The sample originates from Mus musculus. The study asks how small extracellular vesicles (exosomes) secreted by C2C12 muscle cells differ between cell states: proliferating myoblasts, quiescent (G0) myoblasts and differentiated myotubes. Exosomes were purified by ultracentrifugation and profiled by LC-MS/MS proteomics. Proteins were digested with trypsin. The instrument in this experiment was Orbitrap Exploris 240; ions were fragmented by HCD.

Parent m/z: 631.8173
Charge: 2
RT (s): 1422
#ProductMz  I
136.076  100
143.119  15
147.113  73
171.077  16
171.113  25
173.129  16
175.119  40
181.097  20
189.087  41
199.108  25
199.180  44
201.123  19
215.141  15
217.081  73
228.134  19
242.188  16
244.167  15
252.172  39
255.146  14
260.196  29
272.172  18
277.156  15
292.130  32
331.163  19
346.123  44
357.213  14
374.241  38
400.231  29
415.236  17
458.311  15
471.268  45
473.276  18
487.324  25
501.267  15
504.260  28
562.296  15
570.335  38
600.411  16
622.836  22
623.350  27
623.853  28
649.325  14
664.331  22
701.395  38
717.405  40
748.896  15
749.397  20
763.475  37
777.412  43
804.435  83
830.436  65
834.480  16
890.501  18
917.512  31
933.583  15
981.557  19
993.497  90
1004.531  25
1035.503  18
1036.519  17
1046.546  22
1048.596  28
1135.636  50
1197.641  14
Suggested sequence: SEELSFVAGAPR (confidence 90%)
PTMs: none
Molecular formula: C55H87N15O19
Theoretical neutral mass: 1261.6303 Da
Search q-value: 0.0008
Taxon: Mus musculus
Measured neutral mass: 1261.620 Da
Order taken from the database: S1-E2, G9-A10
Fragment assignments:
mz,ion
804.435,y8
217.081,b2
471.268,y5
346.123,b3
189.087,a2
717.405,y7
175.119,y1
570.335,y6
917.512,y9
400.231,y4
1046.546,y10
228.134,int(VAG)
272.172,y2
277.156,y6-NH3^2
255.146,y2-NH3
Probably mixed in: KSDGIYIINLK, 2+, precursor 632.37. Ions: y1 147.113, y2 260.196, b3 331.163, y3 374.241, y4 487.324, b5 501.267, y5 600.411, b6 664.331, y6 763.475, b7 777.412, b8 890.501, y9 1048.596, y10 1135.636